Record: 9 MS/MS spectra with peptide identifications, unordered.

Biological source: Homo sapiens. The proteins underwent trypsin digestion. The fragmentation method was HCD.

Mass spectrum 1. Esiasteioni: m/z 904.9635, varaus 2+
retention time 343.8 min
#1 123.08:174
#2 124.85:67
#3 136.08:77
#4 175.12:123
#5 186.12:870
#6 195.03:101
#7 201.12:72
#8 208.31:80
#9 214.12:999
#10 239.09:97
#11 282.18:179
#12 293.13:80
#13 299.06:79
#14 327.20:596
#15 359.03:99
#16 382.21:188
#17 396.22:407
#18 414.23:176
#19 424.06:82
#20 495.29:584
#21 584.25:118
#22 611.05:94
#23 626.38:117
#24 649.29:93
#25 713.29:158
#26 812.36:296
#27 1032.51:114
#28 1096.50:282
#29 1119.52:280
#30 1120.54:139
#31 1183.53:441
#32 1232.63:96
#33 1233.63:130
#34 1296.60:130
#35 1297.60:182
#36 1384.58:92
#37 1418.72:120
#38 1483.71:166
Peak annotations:
y1	175.12
y4	584.25
y5	713.29
y6	812.36
y9	1096.50
y10	1183.53
y11	1296.60
b2	214.12
b3	327.20
b4	414.23
b6	626.38
y5-CH4SO	649.29
y9-CH4SO	1032.51
y11-CH4SO	1232.63
y13-CH4SO	1418.72
b4-H2O	396.22
b5-H2O	495.29
a2	186.12
internal-IS	201.12
y11-CH4SO isotope	1233.63
y11 isotope	1297.60
Proposed sequence: NVISVLSGQVVEM(ox)FDR
Probability: 99%

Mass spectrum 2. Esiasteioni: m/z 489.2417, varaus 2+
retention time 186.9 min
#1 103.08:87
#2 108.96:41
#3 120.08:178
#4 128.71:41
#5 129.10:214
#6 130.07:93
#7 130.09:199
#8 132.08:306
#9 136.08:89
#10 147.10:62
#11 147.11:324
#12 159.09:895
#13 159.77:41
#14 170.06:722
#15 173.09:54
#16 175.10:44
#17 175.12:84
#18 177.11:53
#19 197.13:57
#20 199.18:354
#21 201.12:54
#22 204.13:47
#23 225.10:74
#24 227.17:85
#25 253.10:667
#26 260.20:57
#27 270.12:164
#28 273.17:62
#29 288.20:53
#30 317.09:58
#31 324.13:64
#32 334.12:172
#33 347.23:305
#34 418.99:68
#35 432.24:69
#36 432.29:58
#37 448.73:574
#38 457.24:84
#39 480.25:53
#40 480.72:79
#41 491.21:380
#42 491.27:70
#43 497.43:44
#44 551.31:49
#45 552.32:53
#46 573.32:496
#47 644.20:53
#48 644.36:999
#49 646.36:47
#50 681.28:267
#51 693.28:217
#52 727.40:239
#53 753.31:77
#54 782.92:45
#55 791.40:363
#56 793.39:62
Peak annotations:
y1	147.11
y2	260.20
y3	347.23
y5	573.32
y6	644.36
y7	791.40
b2	334.12
y1-H2O	129.10
y1-NH3	130.09
y7-CH4SO	727.40
b2-CH4SO	270.12
p-CH4SO^2	457.24
p-NH3^2	480.72
immonium W	159.09
Proposed sequence: WM(ox)APESLK
Probability: 99%

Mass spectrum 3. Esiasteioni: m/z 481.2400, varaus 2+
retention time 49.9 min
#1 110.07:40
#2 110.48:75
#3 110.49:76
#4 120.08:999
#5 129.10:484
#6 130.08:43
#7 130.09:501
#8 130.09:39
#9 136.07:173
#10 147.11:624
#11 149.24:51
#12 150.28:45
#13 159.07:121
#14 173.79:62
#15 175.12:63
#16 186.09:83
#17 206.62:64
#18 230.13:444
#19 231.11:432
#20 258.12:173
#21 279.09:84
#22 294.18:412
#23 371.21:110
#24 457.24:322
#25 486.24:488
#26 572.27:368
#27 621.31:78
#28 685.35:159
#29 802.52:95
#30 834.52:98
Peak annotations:
y1	147.11
y2	294.18
y3	457.24
y4	572.27
y5	685.35
y1-H2O	129.10
y1-NH3	130.09
b2-H2O	258.12
b3-H2O	371.21
b4-H2O	486.24
internal-DY	279.09
immonium F	120.08
immonium Y	136.07
Proposed sequence: QFLDYFK via the M+1 peak
Probability: 90%

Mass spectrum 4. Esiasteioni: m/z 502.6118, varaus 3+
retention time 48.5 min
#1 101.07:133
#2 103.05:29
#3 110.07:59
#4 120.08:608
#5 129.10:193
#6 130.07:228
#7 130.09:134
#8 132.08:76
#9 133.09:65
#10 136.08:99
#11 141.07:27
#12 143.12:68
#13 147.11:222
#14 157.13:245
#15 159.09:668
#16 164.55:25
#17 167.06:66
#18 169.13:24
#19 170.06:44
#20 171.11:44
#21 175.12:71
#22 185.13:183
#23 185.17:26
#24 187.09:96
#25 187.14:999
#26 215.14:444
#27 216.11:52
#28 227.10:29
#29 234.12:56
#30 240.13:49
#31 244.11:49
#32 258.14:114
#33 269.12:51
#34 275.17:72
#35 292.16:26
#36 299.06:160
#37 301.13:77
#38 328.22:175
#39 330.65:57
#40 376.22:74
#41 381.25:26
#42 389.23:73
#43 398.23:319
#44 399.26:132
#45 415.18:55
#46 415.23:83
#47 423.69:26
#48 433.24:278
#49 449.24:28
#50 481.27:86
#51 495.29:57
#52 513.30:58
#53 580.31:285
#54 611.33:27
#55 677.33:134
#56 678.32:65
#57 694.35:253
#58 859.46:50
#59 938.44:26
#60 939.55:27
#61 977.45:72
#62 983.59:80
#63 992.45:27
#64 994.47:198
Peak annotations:
y1	147.11
y2	275.17
y3	376.22
y4	433.24
y5	580.31
y6	694.35
y9	994.47
b2	215.14
b3	328.22
b4	399.26
y1-H2O	129.10
y1-NH3	130.09
y2-NH3	258.14
y4-H2O	415.23
y6-NH3	677.33
y9-NH3	977.45
b4-H2O	381.25
a2	187.14
internal-IG-CO	143.12
internal-LA-CO	157.13
internal-IG	171.11
internal-LA	185.13
internal-GW-CO	216.11
internal-GW	244.11
internal-WN	301.13
immonium Q	101.07
immonium F	120.08
immonium W	159.09
Proposed sequence: TLLAIGGWNFGTQK
Probability: 99%

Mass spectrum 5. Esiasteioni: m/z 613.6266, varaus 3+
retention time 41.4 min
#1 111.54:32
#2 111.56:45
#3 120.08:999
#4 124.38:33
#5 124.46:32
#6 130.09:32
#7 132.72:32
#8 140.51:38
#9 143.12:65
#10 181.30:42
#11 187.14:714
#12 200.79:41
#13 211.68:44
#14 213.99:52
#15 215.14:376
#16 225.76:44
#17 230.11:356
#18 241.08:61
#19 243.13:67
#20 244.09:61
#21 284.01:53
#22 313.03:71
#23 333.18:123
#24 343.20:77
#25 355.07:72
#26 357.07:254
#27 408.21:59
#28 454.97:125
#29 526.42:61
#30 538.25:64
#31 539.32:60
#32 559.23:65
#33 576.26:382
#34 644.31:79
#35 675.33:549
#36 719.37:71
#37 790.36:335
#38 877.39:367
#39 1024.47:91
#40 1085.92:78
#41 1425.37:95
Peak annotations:
y3	333.18
y5	576.26
y6	675.33
y7	790.36
y8	877.39
y9	1024.47
b2	215.14
y1-NH3	130.09
y5-NH3	559.23
b5-H2O	539.32
a2	187.14
internal-TQ	230.11
internal-IE	243.13
internal-NE	244.09
immonium F	120.08
Proposed sequence: TITQIEEFSDVNEGEK
Probability: 90%

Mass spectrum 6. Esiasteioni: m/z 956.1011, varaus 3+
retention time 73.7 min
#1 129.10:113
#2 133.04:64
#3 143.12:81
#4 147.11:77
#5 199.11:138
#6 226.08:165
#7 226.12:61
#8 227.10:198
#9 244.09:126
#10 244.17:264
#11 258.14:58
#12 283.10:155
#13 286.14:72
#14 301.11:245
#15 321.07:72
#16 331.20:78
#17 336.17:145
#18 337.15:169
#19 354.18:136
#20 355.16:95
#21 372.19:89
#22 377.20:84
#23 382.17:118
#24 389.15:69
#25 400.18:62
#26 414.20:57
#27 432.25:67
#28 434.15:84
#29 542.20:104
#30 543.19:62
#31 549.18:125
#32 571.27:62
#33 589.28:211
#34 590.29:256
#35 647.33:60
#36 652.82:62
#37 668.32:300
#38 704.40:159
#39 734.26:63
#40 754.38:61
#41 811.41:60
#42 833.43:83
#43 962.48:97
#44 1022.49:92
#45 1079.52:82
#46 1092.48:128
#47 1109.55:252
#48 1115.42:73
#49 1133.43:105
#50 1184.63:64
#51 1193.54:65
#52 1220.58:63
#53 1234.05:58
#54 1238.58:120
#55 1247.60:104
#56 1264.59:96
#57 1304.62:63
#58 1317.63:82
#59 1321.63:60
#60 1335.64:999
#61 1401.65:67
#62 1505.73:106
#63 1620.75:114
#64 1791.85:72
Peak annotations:
y1	147.11
y2	244.17
y3	331.20
y4	432.25
y7	704.40
y8	833.43
y9	962.48
y10	1109.55
y11	1238.58
y12	1335.64
y12^2	668.32
y14	1505.73
y15	1620.75
y22^2	1234.05
b2	244.09
b3	301.11
b4	400.18
b10	1133.43
y1-H2O	129.10
y11-H2O	1220.58
y12-H2O	1317.63
b2-H2O	226.08
b3-H2O	283.10
b4-H2O	382.17
b5-H2O	542.20
b5-NH3	543.19
b10-H2O	1115.42
a4	372.19
internal-PE-CO	199.11
internal-PE	227.10
internal-GIN(deam)	286.14
internal-C(cam)C(cam)	321.07
internal-C(cam)LD	389.15
internal-LDQG	414.20
internal-C(cam)C(cam)L	434.15
internal-C(cam)C(cam)LD	549.18
immonium C(cam)	133.04
Proposed sequence: ENGVC(cam)C(cam)LDQGIN(deam)GLPEFEEGSKTSPK
Probability: 98%

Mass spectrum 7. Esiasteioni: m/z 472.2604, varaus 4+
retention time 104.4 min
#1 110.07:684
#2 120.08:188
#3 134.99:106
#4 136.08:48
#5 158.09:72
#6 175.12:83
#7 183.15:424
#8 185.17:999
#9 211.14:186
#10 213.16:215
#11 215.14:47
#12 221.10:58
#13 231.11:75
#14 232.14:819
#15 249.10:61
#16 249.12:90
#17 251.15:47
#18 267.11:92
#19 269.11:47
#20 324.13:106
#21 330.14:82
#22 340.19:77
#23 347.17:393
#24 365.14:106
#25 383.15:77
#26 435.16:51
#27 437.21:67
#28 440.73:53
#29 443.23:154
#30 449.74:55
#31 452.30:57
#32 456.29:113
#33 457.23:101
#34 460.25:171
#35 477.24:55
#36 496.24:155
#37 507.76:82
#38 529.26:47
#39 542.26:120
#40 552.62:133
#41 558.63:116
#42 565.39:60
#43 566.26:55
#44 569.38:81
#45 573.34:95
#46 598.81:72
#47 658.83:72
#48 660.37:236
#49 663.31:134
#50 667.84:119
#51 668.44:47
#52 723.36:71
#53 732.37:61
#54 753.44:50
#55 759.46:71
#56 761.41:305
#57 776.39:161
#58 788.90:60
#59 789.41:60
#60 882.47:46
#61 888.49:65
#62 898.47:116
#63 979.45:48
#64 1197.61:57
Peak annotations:
y1	175.12
y2	232.14
y3	347.17
y4	460.25
y5	573.34
y6	660.37
y7	761.41
y8	898.47
y8^2	449.74
y11	1197.61
y12^2	667.84
y13^2	732.37
y14^2	788.90
y15^3	558.63
b2	213.16
y1-NH3	158.09
y3-NH3	330.14
y8-H2O^2	440.73
y12-H2O^2	658.83
y13-H2O^2	723.36
a2	185.17
internal-PL-CO	183.15
internal-PL	211.14
internal-EH-H2O	249.10
internal-IH	251.15
internal-EH	267.11
internal-EHG	324.13
internal-PLE	340.19
internal-LEHG	437.21
internal-PLEH	477.24
internal-PLEHGE	663.31
immonium H	110.07
Proposed sequence: LVPLEHGEIHTSLIN(deam)GR
Probability: 99%

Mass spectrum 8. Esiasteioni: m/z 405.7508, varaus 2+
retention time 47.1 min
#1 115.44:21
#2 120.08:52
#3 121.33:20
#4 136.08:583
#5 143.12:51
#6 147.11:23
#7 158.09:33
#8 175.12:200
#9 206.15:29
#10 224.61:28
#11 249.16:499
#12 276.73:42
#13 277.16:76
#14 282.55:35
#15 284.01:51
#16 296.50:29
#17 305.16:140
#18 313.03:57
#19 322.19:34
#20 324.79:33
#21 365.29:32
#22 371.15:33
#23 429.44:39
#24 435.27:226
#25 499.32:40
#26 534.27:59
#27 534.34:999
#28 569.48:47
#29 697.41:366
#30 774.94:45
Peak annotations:
y1	175.12
y2	322.19
y3	435.27
y4	534.34
y5	697.41
b2	277.16
y1-NH3	158.09
y2-NH3	305.16
a2	249.16
immonium F	120.08
immonium Y	136.08
Proposed sequence: LYVIFR
Probability: 90%
Runners-up: LYVLFR (prob. 5%)

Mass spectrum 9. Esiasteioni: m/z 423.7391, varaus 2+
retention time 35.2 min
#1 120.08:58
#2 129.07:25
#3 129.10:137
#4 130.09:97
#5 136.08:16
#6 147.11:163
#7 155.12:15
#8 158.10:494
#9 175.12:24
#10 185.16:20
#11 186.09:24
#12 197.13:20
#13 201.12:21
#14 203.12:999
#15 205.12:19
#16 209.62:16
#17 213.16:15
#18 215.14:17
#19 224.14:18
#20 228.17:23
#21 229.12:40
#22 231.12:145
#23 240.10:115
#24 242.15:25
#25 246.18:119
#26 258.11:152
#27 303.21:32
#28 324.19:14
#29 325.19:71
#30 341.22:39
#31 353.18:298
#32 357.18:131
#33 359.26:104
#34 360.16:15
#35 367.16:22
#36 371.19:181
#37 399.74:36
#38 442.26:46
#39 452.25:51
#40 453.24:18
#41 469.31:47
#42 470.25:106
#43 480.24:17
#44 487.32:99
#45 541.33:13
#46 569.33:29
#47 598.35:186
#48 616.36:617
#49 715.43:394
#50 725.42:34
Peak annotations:
y1	147.11
y2	246.18
y3	359.26
y4	487.32
y5	616.36
y6	715.43
b2	231.12
b3	360.16
y1-H2O	129.10
y1-NH3	130.09
y2-H2O	228.17
y4-H2O	469.31
a2	203.12
internal-LV-CO	185.16
internal-VQ(deam)-CO	201.12
internal-LV	213.16
internal-VQ(deam)	229.12
internal-QL	242.15
internal-Q(deam)Q	258.11
internal-QLV	341.22
internal-VQ(deam)Q	357.18
internal-Q(deam)QL	371.19
Proposed sequence: MVQ(deam)QLVK
Probability: 99%